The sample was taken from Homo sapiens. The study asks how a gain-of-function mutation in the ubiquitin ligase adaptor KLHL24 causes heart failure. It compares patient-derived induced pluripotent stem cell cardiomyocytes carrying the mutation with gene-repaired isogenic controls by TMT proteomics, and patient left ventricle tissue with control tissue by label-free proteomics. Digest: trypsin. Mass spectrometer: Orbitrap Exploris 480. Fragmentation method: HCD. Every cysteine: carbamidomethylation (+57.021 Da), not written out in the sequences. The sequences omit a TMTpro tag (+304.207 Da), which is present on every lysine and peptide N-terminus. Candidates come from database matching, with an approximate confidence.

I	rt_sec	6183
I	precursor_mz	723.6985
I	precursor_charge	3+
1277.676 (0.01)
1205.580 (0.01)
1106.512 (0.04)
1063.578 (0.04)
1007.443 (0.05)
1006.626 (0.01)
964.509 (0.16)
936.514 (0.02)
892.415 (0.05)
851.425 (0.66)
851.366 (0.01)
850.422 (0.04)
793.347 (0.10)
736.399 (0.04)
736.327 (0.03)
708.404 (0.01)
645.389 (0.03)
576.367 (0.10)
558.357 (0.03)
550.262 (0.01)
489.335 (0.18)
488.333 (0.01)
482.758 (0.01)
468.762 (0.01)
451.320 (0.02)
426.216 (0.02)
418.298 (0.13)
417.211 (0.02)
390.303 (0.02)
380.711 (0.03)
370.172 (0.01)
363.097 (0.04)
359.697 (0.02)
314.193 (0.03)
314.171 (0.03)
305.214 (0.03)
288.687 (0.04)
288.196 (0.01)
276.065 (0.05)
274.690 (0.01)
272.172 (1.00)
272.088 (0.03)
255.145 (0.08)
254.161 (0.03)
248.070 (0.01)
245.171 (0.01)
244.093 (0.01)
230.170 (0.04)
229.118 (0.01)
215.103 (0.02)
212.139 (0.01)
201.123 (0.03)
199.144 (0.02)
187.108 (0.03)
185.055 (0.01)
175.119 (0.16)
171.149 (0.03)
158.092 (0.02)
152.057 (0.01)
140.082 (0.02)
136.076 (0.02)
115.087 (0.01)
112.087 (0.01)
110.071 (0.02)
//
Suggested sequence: LASCDIVVDVGGEYDPR
Assignment confidence: very strong
Not ruled out: none in contention
Mods: only the fixed ones
Precursor error: -0.3 ppm
Intensity explained: 87%
Organism: Homo sapiens
Measured neutral mass: 2168.074 Da
Peaks accounted for: y2 at 272.17, b5 at 851.43, b2 at 489.34, b6 at 964.51, y1 at 175.12, b1 at 418.30, b3 at 576.37, y7 at 793.35, y2-NH3 at 255.15, y9 at 1007.44, CD internal at 276.07, y8 at 892.42, y10 at 1106.51, b7 at 1063.58, b4 at 736.40, SCD internal at 363.10, DI-CO internal at 201.12, y6 at 736.33, VD-CO internal at 187.11, VVD internal at 314.17, VV-CO internal at 171.15, cleaved tag at 305.21, y2-H2O at 254.16, b3-H2O at 558.36, VD internal at 215.10, a6 at 936.51, a1 at 390.30, y1-NH3 at 158.09, VV internal at 199.14, imm Y at 136.08, y11 at 1205.58, imm R-NH3 at 112.09, y3-NH3 at 370.17, a4 at 708.40, SC internal at 248.07, GGE internal at 244.09, b9 at 1277.68, y4 at 550.26, DI internal at 229.12